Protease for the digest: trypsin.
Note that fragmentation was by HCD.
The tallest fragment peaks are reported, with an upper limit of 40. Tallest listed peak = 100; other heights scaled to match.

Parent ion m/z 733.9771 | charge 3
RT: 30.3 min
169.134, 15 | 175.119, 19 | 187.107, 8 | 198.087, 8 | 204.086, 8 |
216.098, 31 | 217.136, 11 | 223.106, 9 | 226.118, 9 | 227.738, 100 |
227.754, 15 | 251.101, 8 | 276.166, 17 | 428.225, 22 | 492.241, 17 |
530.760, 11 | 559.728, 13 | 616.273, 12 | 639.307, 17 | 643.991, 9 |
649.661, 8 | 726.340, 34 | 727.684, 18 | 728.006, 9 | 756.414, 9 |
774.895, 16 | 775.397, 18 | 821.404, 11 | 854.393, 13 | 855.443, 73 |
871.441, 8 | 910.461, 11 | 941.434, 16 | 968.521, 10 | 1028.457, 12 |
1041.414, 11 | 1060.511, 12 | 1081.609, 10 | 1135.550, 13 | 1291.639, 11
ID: LMSQESYSDMSSQSFSETR [firm, 99%]
Molecular formula: C89H138N24O37S2
Calculated mass: 2198.9096 Da
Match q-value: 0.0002
Observed mass: 2198.909 Da
Order taken from the database: L1-D9, S16-E17
Peaks accounted for:
175.119	y1 +R
276.166	y2 +T
492.241	y4 +SE
639.307	y5 +F
726.340	y6 +S
854.393	y7 +Q
941.434	y8 +S
1028.457	y9 +S
1041.414	b9
217.136	a2